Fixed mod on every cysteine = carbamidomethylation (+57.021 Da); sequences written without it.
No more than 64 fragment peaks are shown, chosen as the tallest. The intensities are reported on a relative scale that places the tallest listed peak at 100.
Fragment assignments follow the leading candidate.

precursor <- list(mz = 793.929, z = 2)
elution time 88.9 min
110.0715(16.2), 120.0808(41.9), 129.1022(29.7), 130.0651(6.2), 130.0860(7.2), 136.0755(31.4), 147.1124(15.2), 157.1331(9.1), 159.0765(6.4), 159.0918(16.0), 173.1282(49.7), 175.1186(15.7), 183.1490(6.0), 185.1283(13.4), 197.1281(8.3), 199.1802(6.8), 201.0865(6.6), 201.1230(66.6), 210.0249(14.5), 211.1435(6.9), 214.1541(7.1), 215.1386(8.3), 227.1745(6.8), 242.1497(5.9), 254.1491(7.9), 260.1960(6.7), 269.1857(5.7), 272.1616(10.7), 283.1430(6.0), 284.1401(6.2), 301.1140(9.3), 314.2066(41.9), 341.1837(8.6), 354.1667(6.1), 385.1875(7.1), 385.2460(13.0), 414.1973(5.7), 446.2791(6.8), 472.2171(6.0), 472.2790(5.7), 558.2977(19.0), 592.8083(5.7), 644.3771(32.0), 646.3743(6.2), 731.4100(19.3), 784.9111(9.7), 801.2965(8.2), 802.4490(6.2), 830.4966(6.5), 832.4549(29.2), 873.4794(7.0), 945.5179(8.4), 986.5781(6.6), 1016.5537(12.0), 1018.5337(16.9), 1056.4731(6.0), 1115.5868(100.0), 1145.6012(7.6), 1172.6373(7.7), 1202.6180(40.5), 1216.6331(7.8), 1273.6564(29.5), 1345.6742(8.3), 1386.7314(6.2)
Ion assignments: 147.1124 y1 | 260.1960 y2 | 446.2791 y3 | 644.3771 y5 | 731.4100 y6 | 832.4549 y7 | 1018.5337 y8 | 1115.5868 y9 | 558.2977 y9^2 | 1202.6180 y10 | 1273.6564 y11 | 1386.7314 y12 | 201.1230 b2 | 314.2066 b3 | 385.2460 b4 | 472.2790 b5 | 129.1022 y1-18 | 130.0860 y1-17 | 592.8083 y10-18^2 | 173.1282 a2 | 157.1331 int(LA-28) | 159.0765 int(AS) | 185.1283 int(LA) | 199.1802 int(LL-28) | 227.1745 int(LL) | 254.1491 int(LAS-18) | 272.1616 int(LAS) | 284.1401 int(PW) | 385.1875 int(PWT) | 472.2171 int(SPWT) | 159.0918 imm W
Assignment: SLLASPWTSPTWLK
Match confidence: very strong
PTMs: none
Backbone bonds with an ion: 11 of 13
Protein: Lysosomal acid glucosylceramidase (GBA1, P04062)
Position in protein: 212-225
Species: Homo sapiens
Measured neutral mass: 1585.843 Da

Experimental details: The sample under study is from Homo sapiens. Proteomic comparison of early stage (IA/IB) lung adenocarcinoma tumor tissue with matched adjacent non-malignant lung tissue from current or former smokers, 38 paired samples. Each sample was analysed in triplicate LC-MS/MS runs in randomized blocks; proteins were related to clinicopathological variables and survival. Fragmentation type: HCD.